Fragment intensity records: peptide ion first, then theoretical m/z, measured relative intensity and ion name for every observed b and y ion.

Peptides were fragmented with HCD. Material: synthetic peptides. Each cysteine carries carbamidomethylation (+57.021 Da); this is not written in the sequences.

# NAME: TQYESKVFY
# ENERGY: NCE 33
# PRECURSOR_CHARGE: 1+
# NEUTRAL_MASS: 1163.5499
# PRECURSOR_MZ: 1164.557
 Product m/z     Int. [%]        label
======================================
     230.114           99           b2
     329.150            6           y2
     393.177           51           b3
     522.219           47           b4
     556.313           14           y4
     609.251           25           b5
     643.345           14           y5
     737.346           27           b6
     772.388            6           y6
     836.415          100           b7
     935.451            5           y7
     983.483           24           b8
$$$$

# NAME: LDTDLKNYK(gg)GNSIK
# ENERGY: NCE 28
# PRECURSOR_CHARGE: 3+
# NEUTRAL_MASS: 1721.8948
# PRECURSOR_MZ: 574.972
 Product m/z     Int. [%]        label
======================================
     147.113           25           y1
     229.118           50           b2
     260.197            5           y2
     347.229            7           y3
     445.193           10           b4
     462.251           12         y7^2
     518.293           35           y5
     583.320           30         y9^2
     639.862           36        y10^2
     697.375           26        y11^2
     747.899          100        y12^2
     760.431           20           y6
     805.413           81        y13^2
     923.495           33           y7
    1165.632           11           y9
$$$$

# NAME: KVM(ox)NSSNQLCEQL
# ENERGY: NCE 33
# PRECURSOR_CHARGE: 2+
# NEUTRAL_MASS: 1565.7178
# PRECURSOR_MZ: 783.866
 Product m/z     Int. [%]        label
======================================
     132.102           18           y1
     228.171            6           b2
     260.160           65           y2
     375.206           30           b3
     389.182           27         b7^2
     453.211           66         b8^2
     489.249           15           b4
     509.753           21         b9^2
     549.234           21           y4
     576.281           18           b5
     589.768            7        b10^2
     662.318            6           y5
     663.313           23           b6
     777.356           41           b7
     905.415          100           b8
    1018.499           73           b9
    1178.529           18          b10
    1307.572           11          b11
$$$$

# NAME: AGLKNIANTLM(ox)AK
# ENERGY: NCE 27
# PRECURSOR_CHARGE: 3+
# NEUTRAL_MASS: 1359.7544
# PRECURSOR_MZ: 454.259
 Product m/z     Int. [%]        label
======================================
     129.066           16           b2
     147.113           24           y1
     218.150           15           y2
     239.638            5         y4^2
     242.150           14           b3
     242.648           13         b5^2
     290.162           10         y5^2
     334.708            6         b7^2
     347.184            6         y6^2
     365.185           57           y3
     442.253            4         b9^2
     478.269           78           y4
     484.288           90           b5
     560.313           22        y10^2
     579.317           76           y5
     597.372           80           b6
     616.855           10        y11^2
     645.366            8        y12^2
     668.409           35           b7
     693.360          100           y6
     764.397           50           y7
     782.452           10           b8
     877.481           16           y8
$$$$

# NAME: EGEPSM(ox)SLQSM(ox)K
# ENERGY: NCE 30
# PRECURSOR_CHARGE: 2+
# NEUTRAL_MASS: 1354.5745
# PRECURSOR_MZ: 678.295
 Product m/z     Int. [%]        label
======================================
     147.113            6           y1
     187.071           10           b2
     294.148            5           y2
     316.114            6           b3
     381.180           18           y3
     472.215            3         y8^2
     509.239            7           y4
     520.741          100         y9^2
     622.323            5           y5
     709.355           15           y6
     856.390            9           y7
     943.422           11           y8
    1040.475           27           y9
$$$$

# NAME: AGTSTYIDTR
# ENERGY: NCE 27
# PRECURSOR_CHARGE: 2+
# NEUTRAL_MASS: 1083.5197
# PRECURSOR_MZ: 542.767
 Product m/z     Int. [%]        label
======================================
     129.066            8           b2
     175.119            5           y1
     230.114           28           b3
     276.167          100           y2
     317.146            4           b4
     334.174            2         y5^2
     384.698            3         y6^2
     391.194           29           y3
     418.193            4           b5
     428.214            3         y7^2
     478.738            5         y8^2
     504.278           48           y4
     507.249            3         y9^2
     581.257            6           b6
     667.341           71           y5
     768.389           58           y6
     809.368            2           b8
     855.421           45           y7
     956.468            6           y8
    1013.490            5           y9
$$$$

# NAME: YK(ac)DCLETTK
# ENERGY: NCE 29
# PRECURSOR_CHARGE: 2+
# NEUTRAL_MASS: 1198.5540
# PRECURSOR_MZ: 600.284
 Product m/z     Int. [%]        label
======================================
     147.113            8           y1
     248.160            6           y2
     334.176           26           b2
     349.208           15           y3
     449.203            8           b3
     478.251            7           y4
     518.753           17         y8^2
     591.335            9           y5
     609.234            1           b4
     751.365           17           y6
     866.392          100           y7
    1036.498           20           y8
$$$$

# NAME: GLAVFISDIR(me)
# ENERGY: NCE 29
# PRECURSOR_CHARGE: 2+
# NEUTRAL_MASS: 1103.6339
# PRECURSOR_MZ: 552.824
 Product m/z     Int. [%]        label
======================================
     171.113           27           b2
     189.135            2           y1
     242.150           55           b3
     302.219           29           y2
     341.218           11           b4
     382.719            1         y6^2
     417.246            3           y3
     488.287            5           b5
     504.278           23           y4
     601.371            1           b6
     617.362           36           y5
     764.430          100           y6
     863.499           20           y7
     934.536           15           y8
$$$$

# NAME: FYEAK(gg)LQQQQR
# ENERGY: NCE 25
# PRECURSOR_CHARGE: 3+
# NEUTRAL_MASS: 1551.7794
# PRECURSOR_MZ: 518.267
 Product m/z     Int. [%]        label
======================================
     175.119            9           y1
     303.178           16           y2
     311.139           44           b2
     344.180            6         y5^2
     400.722            4         y6^2
     431.236           30           y3
     433.724            5         b6^2
     440.182           11           b3
     497.753            3         b7^2
     511.219            6           b4
     521.791           31         y7^2
     557.310           48         y8^2
     559.295           65           y4
     621.831          100         y9^2
     687.353           47           y5
     703.363           63        y10^2
     753.357            9           b5
     800.437           35           y6
     866.441            6           b6
     994.499            3           b7
    1042.575            3           y7
$$$$

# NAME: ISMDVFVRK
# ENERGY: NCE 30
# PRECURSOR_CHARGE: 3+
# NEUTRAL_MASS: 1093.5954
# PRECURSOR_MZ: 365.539
 Product m/z     Int. [%]        label
======================================
     147.113            3           y1
     201.123            7           b2
     275.179            3         y4^2
     303.214            9           y2
     324.713            7         y5^2
     382.227            8         y6^2
     402.282           22           y3
     447.191            2           b4
     447.747            9         y7^2
     491.263            8         y8^2
     549.351           69           y4
     648.419           44           y5
     763.446          100           y6
     894.487            2           y7
$$$$

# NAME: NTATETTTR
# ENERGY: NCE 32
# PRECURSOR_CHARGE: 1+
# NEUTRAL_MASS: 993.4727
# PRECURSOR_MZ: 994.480
 Product m/z     Int. [%]        label
======================================
     175.119          100           y1
     216.098           40           b2
     276.167           17           y2
     287.135           18           b3
     377.214           11           y3
     388.183           25           b4
     478.262           81           y4
     517.225           12           b5
     607.305           11           y5
     779.389           16           y7
$$$$

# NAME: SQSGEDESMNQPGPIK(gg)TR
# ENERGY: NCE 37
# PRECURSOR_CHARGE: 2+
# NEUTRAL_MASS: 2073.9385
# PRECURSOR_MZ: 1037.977
 Product m/z     Int. [%]        label
======================================
     216.098           13           b2
     276.167           12           y2
     518.305            8           y3
     728.441            6           y5
     785.463            9           y6
     882.516          100           y7
    1010.574            8           y8
    1124.617           17           y9
    1255.658           10          y10
    1342.690           16          y11
    1471.732            7          y12
    1586.759            4          y13
$$$$

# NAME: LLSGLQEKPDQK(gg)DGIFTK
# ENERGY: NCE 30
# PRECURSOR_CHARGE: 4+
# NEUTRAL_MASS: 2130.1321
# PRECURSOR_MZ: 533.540
 Product m/z     Int. [%]        label
======================================
     147.113           32           y1
     227.175           79           b2
     248.160           40           y2
     314.207            5           b3
     371.229            7           b4
     395.229           47           y3
     461.753           12         y7^2
     464.249            2        y11^3
     508.313            3           y4
     525.783           11         y8^2
     541.298            3        b10^2
     549.949           16        y13^3
     565.334           54           y5
     583.296            5         y9^2
     587.644           35        y14^3
     606.651           18        y15^3
     631.822           71        y10^2
     635.662           85        y16^3
     662.349           10        b17^3
     673.357           20        y17^3
     680.361           58           y6
     695.870           57        y11^2
     760.391           89        y12^2
     824.420          100        y13^2
     880.963           25        y14^2
     909.473           48        y15^2
     922.499           13           y7
     952.989           35        y16^2
    1050.558            5           y8
    1165.585            2           y9
    1262.638           25          y10
$$$$